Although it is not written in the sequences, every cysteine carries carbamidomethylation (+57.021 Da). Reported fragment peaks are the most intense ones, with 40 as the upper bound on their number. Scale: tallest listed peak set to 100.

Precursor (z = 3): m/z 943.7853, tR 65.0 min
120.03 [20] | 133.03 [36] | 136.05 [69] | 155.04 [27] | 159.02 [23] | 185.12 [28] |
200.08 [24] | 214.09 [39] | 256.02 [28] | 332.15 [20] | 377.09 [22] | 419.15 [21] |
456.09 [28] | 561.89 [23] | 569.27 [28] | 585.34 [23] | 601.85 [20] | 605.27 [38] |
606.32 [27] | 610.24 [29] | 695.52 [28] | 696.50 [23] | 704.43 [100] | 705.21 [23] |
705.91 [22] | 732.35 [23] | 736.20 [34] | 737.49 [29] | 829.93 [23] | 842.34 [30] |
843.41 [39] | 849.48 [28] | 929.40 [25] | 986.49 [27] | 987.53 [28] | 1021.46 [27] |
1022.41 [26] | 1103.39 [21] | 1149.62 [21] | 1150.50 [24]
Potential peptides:
* RMLLDNVSGYCIPGTMTALMGESGAGK [highly likely]
Elemental formula: C118H197N33O39S4; Calculated mass: 2828.3329 Da; Backbone bonds with an ion: 11 of 26; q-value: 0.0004; Protein: Protein SNQ2 (SNQ2, P32568); Location: 869-895; Taxon: Saccharomyces cerevisiae; Precursor neutral mass: 2828.334 Da
Fragment assignments: 136.05 (immonium Y), 332.15 (y4), 419.15 (y5), 605.27 (y7), 695.52 (y15-H2O++), 704.43 (y15++), 736.20 (y8), 842.34 (b7), 849.48 (y9), 929.40 (b8), 986.49 (b9), 1021.46 (y11), 1149.62 (b10)

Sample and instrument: The sample was obtained from Saccharomyces cerevisiae. The study asks whether the conserved aspartic protease Ddi1 helps repair DNA-protein crosslinks in budding yeast. Chromatin from yeast lacking WSS1 and DDI1, complemented with either wild-type DDI1 or the protease-dead ddi1-D220A and treated with hydroxyurea, was compared by SILAC proteomics. Conditions of this sample: material: chromatin fraction. Digest: trypsin. Mass spectrometer Orbitrap Fusion, fragmentation HCD. Fragments were measured at unit resolution, so match them within 0.5 m/z.